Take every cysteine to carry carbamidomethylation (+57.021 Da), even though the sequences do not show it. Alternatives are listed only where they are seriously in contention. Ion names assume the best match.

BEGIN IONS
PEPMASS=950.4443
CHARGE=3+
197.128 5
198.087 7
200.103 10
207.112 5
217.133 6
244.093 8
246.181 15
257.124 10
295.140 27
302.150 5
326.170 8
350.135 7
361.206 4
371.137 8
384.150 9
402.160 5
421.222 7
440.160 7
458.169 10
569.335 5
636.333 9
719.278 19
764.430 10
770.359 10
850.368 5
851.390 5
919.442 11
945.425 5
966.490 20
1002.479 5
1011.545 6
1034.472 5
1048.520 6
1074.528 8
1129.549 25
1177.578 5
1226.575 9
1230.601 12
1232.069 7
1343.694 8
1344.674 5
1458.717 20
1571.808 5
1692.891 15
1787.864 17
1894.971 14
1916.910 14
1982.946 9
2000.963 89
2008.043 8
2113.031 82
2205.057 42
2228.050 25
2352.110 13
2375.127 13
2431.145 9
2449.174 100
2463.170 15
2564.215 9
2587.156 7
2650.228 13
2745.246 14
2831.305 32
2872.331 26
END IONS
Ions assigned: 246.181 -> y2, 361.206 -> y3, 636.333 -> y5, 764.430 -> y6, 966.490 -> y8, 1129.549 -> y9, 1230.601 -> y10, 1343.694 -> y11, 1458.717 -> y12, 1571.808 -> y13, 1787.864 -> y15, 1916.910 -> y16, 2113.031 -> y18, 2228.050 -> y19, 2375.127 -> y20, 2650.228 -> y23, 200.103 -> b2, 257.124 -> b3, 371.137 -> b4-NH3, 458.169 -> b5-NH3, 719.278 -> b7-H2O, 326.170 -> int. PVE, 350.135 -> int. SFD
Ranking:
* QAGMSFDPVESELDLTYSDKFQDVK (confident, 99%)
Mods: none
Elemental formula: C125H189N29O45S
Theoretical neutral mass: 2848.3113 Da
Bonds covered: 17 of 24
Taxon: Nematostella vectensis
Residues whose order the peaks leave open: Q1-A2, M4-S5, P8-V9, S11-E12, S18-D19, F21-Q22, V24-K25

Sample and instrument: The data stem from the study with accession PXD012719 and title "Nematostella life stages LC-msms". The sample was taken from Nematostella vectensis. Peptides were produced with trypsin as the protease. For these measurements the instrument was Q Exactive. Processing: isotope clusters collapsed and converted to charge 1; other peaks left as measured.